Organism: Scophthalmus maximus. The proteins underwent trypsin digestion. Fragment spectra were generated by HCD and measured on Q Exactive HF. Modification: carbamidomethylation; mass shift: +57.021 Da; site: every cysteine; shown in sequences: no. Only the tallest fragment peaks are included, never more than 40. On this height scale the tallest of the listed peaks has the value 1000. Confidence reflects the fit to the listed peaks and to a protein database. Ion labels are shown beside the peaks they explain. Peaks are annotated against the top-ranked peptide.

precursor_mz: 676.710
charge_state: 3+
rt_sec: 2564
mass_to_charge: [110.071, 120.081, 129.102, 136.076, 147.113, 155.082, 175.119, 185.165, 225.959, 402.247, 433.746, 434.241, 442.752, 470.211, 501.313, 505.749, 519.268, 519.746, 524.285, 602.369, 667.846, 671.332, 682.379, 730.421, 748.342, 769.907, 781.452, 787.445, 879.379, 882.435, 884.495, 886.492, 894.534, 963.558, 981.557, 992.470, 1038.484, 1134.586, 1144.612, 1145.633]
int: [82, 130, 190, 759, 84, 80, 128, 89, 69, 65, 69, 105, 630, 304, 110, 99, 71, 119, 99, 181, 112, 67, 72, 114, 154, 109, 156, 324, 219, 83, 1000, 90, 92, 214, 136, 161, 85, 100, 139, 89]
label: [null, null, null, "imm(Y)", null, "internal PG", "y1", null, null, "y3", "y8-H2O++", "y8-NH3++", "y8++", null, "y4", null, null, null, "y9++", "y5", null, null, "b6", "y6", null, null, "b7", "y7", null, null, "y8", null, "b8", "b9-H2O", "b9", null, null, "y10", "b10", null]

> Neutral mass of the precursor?
Evaluating 3 × (m/z − 1.00728) gives 2027.108 Da.

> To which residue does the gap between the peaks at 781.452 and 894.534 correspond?
A residue mass of 113.084, that of leucine or isoleucine (L/I), matches the observed gap of 113.082.

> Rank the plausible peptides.
VKVEPEVLSYPGQTVNLR, probability 99%
Probably co-isolated: AHEHIFGM[+15.9949]VLMNDWSAR, charge 3, m/z 677.32; its peaks: 519.268 = y4, 748.342 = y6, 879.379 = y7, 992.470 = y8, 1038.484 = b9